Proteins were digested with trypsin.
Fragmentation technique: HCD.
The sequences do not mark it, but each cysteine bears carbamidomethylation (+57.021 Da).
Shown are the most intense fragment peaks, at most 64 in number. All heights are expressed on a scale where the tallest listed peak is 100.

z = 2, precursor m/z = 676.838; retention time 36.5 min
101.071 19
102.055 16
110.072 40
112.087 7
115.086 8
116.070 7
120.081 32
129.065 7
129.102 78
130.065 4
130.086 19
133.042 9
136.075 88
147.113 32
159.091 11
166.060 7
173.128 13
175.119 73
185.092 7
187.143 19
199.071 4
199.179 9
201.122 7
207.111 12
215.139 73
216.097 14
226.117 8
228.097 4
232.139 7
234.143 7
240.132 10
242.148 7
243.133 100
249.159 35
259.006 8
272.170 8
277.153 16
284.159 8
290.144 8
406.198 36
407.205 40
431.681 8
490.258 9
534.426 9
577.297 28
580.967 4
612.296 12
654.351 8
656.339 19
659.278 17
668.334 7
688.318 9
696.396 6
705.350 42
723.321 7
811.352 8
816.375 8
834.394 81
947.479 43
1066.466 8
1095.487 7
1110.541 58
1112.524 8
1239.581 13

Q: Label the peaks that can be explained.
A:
175.119,y(1)
290.144,y(2)
490.258,y(4)
577.297,y(5)
705.350,y(6)
834.394,y(7)
947.479,y(8)
1110.541,y(9)
1239.581,y(10)
243.133,b(2)
406.198,b(3)
688.318,y(6)-NH3
816.375,y(7)-H2O
215.139,a(2)
173.128,internal-TV-CO
201.122,internal-TV
216.097,internal-QS
249.159,internal-YL-CO
277.153,internal-YL
101.071,imm. Q
102.055,imm. E
112.087,imm. R-NH3
136.075,imm. Y

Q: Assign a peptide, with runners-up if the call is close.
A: IEYLEQSTVDR, 0.99